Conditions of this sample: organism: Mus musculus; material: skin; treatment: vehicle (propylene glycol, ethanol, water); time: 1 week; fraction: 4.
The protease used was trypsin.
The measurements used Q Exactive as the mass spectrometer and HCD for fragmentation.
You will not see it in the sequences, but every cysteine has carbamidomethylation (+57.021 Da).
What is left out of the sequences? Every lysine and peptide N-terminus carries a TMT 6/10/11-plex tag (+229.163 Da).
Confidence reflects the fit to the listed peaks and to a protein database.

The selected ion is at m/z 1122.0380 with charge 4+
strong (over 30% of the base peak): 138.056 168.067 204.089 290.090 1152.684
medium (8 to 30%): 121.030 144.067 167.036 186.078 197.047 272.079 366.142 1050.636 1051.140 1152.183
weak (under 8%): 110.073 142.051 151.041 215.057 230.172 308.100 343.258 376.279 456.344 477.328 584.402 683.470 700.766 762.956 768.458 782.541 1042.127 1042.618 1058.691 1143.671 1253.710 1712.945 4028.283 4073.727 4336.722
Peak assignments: 138.06: HexNAc fragment oxonium, 204.09: HexNAc oxonium, 168.07: HexNAc-2H2O oxonium, 1152.68: Y1^2 M+1, 186.08: HexNAc-H2O oxonium, 1152.18: Y1^2, 366.14: HexHexNAc oxonium, 1051.14: Y0^2 M+1, 144.07: HexNAc fragment oxonium, 1050.64: Y0^2, 230.17: intact tag, 683.47: b(4), 477.33: y(2), 584.40: b(3), 768.46: Y1^3, 1058.69: b(7), 782.54: b(5), 376.28: y(1), 343.26: b(1), 456.34: b(2), 110.07: immonium H, 700.77: Y0^3
Best hit: LLQVVYLHSNNITK with an N-glycan of about 2385 Da, composition not settled - 90%